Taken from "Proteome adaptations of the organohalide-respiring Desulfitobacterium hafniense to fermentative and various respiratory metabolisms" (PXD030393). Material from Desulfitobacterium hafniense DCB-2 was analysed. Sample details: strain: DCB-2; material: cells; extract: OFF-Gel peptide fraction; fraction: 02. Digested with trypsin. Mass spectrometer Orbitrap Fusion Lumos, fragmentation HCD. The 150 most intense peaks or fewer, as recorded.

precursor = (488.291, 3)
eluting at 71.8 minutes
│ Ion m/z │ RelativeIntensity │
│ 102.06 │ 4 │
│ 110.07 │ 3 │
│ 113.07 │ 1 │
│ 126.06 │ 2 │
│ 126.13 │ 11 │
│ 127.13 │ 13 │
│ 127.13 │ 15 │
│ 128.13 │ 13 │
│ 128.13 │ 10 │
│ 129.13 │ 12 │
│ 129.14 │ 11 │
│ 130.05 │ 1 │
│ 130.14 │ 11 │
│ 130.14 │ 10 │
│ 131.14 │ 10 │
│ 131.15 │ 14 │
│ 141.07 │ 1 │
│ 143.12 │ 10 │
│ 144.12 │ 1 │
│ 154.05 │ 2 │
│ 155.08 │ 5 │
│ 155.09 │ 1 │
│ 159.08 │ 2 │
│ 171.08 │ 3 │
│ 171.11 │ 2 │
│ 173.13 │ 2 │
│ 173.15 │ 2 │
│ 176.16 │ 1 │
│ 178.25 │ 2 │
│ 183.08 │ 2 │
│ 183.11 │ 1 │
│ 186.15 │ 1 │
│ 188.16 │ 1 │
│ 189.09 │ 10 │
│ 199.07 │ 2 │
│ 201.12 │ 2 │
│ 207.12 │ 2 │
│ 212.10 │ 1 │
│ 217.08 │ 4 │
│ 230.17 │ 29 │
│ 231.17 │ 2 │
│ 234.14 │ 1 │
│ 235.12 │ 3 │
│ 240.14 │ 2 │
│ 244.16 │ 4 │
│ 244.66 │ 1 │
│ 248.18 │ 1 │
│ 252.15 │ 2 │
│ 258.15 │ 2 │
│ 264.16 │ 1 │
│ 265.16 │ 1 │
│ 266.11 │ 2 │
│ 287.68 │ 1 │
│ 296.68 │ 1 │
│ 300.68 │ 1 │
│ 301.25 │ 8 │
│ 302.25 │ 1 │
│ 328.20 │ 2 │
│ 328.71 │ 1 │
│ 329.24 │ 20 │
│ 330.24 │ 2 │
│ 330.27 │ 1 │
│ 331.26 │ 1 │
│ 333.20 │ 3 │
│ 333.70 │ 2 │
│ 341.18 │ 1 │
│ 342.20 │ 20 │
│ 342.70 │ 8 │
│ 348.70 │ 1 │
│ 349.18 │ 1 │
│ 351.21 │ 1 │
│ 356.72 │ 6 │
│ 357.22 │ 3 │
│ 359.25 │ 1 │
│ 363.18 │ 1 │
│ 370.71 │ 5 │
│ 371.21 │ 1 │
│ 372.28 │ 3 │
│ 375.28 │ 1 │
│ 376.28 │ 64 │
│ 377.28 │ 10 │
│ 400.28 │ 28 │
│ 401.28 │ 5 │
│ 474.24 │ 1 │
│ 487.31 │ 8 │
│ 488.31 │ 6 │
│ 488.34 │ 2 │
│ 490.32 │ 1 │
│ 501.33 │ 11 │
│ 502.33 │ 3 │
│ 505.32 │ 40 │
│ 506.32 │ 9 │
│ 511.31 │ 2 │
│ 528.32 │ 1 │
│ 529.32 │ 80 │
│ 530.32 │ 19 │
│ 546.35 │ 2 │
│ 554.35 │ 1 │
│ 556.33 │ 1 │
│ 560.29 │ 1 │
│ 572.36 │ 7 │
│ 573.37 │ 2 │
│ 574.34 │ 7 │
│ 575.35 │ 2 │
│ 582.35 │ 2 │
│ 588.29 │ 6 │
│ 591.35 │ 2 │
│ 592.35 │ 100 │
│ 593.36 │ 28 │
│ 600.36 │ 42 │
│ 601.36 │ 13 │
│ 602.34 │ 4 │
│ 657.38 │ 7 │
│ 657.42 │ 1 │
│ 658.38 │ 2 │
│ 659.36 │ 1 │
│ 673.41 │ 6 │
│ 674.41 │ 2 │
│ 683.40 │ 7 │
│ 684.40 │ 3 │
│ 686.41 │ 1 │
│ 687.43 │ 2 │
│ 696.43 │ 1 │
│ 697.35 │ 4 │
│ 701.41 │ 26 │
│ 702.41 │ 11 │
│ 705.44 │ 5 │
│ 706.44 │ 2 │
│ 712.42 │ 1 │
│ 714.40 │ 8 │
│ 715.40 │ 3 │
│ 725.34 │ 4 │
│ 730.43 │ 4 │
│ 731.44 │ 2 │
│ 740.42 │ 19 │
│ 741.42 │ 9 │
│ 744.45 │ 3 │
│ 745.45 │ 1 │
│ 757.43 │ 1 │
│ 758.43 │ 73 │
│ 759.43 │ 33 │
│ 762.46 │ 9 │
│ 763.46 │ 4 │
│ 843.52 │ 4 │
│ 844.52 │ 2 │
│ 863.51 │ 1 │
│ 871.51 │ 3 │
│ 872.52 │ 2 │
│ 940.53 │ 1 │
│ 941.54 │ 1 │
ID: (tmt)-VAEATGLSEK(tmt) (confidence 99%)
Formula: C58[13C]8H113N13[15N]2O21 | Backbone bonds with an ion: 9 of 9 | Measured neutral mass: 1461.851 Da
Ion assignments: 102.06 imm(E) | 126.13 reporter | 127.13 reporter | 127.13 reporter | 128.13 reporter | 128.13 reporter | 129.13 reporter | 129.14 reporter | 130.14 reporter | 130.14 reporter | 131.14 reporter | 131.15 reporter | 141.07 int(TG-H2O) | 143.12 int(GL-CO) | 144.12 int(GL-CO) isotope | 159.08 int(TG) | 171.11 int(GL) | 173.13 int(LS-CO) | 183.11 int(LS-H2O) | 189.09 int(SE-CO) | 199.07 int(SE-H2O) | 201.12 int(LS) | 217.08 int(SE) | 230.17 cleaved tag | 231.17 cleaved tag isotope | 240.14 int(GLS-H2O) | 244.16 y2-H2O++ | 244.66 y2-H2O++ isotope | 258.15 int(GLS) | 287.68 y3-H2O++ | 296.68 y3++ | 301.25 a1+ | 302.25 a1+ isotope | 329.24 b1+ | 330.24 b1+ isotope | 359.25 y1-NH3+ | 372.28 a2+ | 376.28 y1+ | 377.28 y1+ isotope | 400.28 b2+ | 401.28 b2+ isotope | 487.31 y2-H2O+ | 501.33 a3+ | 502.33 a3+ isotope | 505.32 y2+ | 506.32 y2+ isotope | 511.31 b3-H2O+ | 529.32 b3+ | 530.32 b3+ isotope | 572.36 a4+ | 573.37 a4+ isotope | 574.34 y3-H2O+ | 575.35 y3-H2O+ isotope | 582.35 b4-H2O+ | 592.35 y3+ | 593.36 y3+ isotope | 600.36 b4+ | 601.36 b4+ isotope | 673.41 a5+ | 674.41 a5+ isotope | 683.40 b5-H2O+ | 684.40 b5-H2O+ isotope | 687.43 y4-H2O+ | 701.41 b5+ | 702.41 b5+ isotope | 705.44 y4+ | 706.44 y4+ isotope | 730.43 a6+ | 731.44 a6+ isotope | 740.42 b6-H2O+ | 741.42 b6-H2O+ isotope | 744.45 y5-H2O+ | 745.45 y5-H2O+ isotope | 758.43 b6+ | 759.43 b6+ isotope | 762.46 y5+ | 763.46 y5+ isotope | 843.52 a7+ | 844.52 a7+ isotope | 863.51 y6+ | 871.51 b7+ | 872.52 b7+ isotope | 940.53 b8-H2O+ | 941.54 b8-H2O+ isotope